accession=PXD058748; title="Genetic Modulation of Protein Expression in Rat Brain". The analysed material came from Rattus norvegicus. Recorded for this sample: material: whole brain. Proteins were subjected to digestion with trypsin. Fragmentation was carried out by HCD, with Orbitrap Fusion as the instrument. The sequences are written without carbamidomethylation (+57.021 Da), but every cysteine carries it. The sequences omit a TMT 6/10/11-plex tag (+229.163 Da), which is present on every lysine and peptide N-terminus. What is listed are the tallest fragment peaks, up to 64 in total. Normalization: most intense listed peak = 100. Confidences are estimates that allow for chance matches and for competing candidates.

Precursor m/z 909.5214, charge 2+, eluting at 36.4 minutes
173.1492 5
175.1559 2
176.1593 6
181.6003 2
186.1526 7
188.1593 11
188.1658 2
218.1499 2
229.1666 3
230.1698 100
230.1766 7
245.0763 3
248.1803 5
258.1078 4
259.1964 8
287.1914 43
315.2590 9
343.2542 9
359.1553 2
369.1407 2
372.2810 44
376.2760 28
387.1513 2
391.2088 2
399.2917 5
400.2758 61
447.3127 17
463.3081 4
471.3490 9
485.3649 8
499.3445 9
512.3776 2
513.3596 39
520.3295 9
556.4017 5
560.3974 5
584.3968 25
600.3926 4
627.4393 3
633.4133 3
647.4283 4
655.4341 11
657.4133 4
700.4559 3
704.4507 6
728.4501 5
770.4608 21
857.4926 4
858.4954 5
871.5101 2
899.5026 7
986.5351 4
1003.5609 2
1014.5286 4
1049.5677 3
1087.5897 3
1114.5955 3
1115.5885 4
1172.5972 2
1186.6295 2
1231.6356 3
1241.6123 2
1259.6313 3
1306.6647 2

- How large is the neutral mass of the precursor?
  Taking the proton mass 1.00728 off the m/z and then multiplying by 2 gives 1817.028 Da.

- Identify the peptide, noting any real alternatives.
  LGVTGAEEQALGSK (confidence 99%)

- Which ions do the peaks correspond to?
  230.1698 whole tag
258.1078 internal-GAE
315.2590 a1
343.2542 b1
359.1553 internal-TGAE
369.1407 internal-EEQ-18
372.2810 a2
376.2760 y1
387.1513 internal-EEQ
400.2758 b2
463.3081 y2
471.3490 a3
499.3445 b3
520.3295 y3
600.3926 b4
633.4133 y4
657.4133 b5
700.4559 a6
704.4507 y5
728.4501 b6
857.4926 b7
858.4954 b7 isotope
986.5351 b8
1114.5955 b9

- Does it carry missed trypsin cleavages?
  There are none.

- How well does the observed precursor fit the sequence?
  Error -1.0 ppm vs. calculated m/z 909.5223.

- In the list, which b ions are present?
  b1, b2, b3, b4, b5, b6, b7, b8 and b9.

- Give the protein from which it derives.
  STE20-like serine/threonine-protein kinase (Slk, O08815), residues 656 to 669.